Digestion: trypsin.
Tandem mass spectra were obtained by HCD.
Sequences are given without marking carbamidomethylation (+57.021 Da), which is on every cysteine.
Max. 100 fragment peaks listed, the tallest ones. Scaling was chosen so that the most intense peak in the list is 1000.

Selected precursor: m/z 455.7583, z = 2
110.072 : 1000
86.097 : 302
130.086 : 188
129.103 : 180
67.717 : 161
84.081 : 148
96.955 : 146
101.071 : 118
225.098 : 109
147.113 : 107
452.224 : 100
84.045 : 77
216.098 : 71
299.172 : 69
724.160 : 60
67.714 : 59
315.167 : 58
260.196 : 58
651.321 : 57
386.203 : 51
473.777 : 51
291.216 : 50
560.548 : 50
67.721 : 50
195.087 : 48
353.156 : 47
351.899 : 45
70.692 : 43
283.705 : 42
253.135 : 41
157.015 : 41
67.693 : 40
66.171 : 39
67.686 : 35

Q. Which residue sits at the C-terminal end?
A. The residue is lysine (K).

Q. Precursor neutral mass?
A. Take the m/z, subtract 1.00728, multiply what remains by 2, and you get 909.502 Da.

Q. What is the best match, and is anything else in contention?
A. HSQVAQIK [0.98]

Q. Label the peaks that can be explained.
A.
  147.113 y1+
  260.196 y2+
  225.098 b2+
  353.156 b3+
  452.224 b4+
  651.321 b6+
  129.103 y1-H2O+
  130.086 y1-NH3+
  216.098 SQ internal
  299.172 QVA internal
  315.167 SQV internal
  386.203 SQVA internal
  84.045 Imm-Q-NH3
  84.081 Imm-K-NH3
  86.097 Imm-L/I
  101.071 Imm-Q
  110.072 Imm-H

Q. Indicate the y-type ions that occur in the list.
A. y1 and y2.

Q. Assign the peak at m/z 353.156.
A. Assignment for m/z 353.156: b3+, i.e. the first 3 residues (HSQ), charge 1+.

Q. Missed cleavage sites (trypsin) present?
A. None were missed.

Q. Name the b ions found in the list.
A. b2, b3, b4 and b6.